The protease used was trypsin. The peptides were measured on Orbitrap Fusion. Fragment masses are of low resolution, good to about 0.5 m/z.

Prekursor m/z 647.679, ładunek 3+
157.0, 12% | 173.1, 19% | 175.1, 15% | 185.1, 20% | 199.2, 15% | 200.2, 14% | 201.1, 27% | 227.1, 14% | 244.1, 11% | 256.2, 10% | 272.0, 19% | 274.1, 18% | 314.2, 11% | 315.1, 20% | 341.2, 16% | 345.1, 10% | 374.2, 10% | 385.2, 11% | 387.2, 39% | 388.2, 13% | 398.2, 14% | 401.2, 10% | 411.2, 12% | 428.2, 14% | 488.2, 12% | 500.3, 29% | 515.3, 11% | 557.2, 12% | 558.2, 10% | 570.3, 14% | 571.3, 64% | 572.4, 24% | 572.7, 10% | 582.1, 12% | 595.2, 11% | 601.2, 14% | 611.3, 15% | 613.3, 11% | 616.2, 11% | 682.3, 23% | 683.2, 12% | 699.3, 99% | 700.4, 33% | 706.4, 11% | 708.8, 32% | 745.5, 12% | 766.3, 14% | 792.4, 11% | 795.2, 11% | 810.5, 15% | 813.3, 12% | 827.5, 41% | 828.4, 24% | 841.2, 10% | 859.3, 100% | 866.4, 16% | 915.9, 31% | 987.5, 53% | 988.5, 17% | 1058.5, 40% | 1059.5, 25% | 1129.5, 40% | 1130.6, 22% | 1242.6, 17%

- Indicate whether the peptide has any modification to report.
  Yep: carbamidomethylation on C11.

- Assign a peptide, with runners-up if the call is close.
  AENIEAAIAAC(cam)QQALLVR, 0.99

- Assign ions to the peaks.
  y6 or b7 699.3; y5 571.3; y8 987.5; y7 827.5; y10 1129.5; y9 1058.5; y3 387.2; y4 500.3; b2 201.1; y9 M+1 1059.5; y5 M+1 572.4; y7 M+1 828.4; y6-17 or b7-17 682.3; y10 M+1 1130.6; b3 315.1; a2 173.1; y2 274.1; y11 or b12 1242.6; y8 M+1 988.5; y7-17 810.5; y1 175.1; b4 428.2; y3 M+1 388.2; b4-17 411.2; y1-18 157.0; b5 557.2

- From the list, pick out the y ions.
  y1, y2, y3, y4, y5, y7, y8, y9 and y10.

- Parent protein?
  TPR repeat containing protein (Tery_2763, Q110X8), residues 732 to 749 (not unique: other genes encoding it, 3).